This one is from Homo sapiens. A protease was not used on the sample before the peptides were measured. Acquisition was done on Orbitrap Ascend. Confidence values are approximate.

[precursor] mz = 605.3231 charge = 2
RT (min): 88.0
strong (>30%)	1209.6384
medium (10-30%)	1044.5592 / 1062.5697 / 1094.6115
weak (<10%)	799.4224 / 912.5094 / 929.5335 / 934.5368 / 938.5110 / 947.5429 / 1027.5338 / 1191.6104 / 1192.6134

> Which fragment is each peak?
938.5110 [y7]; 1094.6115 [y8]; 929.5335 [b7]; 1044.5592 [b8]; 799.4224 [b6-NH3]; 912.5094 [b7-NH3]; 1027.5338 [b8-NH3]; 1209.6384 [precursor]

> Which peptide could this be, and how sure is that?
DRFLRQLDF
Confidence: 99%

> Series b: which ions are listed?
b7 and b8.

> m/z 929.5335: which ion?
Identity of m/z 929.5335: b7 - the first 7 residues (DRFLRQL), charge 1+.

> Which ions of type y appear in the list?
y7 and y8.

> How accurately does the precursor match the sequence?
The mass error is +1.2 ppm, as the calculated m/z is 605.3224.